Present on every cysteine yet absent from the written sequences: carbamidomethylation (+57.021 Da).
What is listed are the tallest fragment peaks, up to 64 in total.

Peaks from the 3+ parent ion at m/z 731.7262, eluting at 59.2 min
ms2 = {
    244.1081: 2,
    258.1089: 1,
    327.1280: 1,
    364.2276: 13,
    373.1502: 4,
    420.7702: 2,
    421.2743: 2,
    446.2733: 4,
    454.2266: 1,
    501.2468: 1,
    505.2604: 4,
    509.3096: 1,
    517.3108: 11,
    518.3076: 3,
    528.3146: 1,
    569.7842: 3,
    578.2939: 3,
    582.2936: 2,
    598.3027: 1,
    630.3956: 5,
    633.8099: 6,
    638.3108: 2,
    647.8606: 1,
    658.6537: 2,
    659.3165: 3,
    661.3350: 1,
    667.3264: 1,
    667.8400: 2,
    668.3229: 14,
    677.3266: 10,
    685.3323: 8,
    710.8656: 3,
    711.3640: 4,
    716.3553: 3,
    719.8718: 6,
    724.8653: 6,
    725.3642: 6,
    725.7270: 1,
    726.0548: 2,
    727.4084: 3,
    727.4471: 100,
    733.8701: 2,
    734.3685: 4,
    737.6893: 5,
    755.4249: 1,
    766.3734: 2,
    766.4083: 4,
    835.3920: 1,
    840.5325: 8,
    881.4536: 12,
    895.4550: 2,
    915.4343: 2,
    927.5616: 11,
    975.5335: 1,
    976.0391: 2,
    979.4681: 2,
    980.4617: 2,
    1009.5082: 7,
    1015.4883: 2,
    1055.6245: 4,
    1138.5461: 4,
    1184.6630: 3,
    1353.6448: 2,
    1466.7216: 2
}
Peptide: GWEKPSPVQEQSIPIALTGR
P(correct): 99%
Runners-up: none
Modifications: none
Calculated monoisotopic mass: 2192.1590 Da
Order taken from the database: G1-W2, P7-V8, L17-R20
Peak identities:
244.1081 b2
258.1089 internal QE
364.2276 y7(2+)
373.1502 b3
420.7702 y8(2+)
446.2733 y4
501.2468 b4
505.2604 b9(2+)
517.3108 y5
528.3146 y10(2+)
569.7842 b10(2+)
582.2936 internal PVQEQ
598.3027 b5
630.3956 y6
633.8099 b11(2+)
647.8606 y12-18(2+)
667.3264 b6-18
668.3229 b12-18(2+)
677.3266 b12(2+)
685.3323 b6
724.8653 b13-18(2+)
725.3642 b13-18(2+) M+1
725.7270 prec-18(3+)
726.0548 prec-17(3+)
727.4471 y7
733.8701 b13(2+)
734.3685 b13(2+) M+1
840.5325 y8
881.4536 b8
927.5616 y9
975.5335 y18(2+)
976.0391 y18(2+) M+1
1009.5082 b9
1055.6245 y10
1138.5461 b10
1184.6630 y11
1353.6448 b12
1466.7216 b13

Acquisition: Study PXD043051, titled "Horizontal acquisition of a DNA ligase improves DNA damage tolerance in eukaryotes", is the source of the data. Organism: Adineta vaga. Sample conditions: material: whole animal soluble protein extract. Enzyme used for proteolysis: trypsin. Source instrument: timsTOF Pro.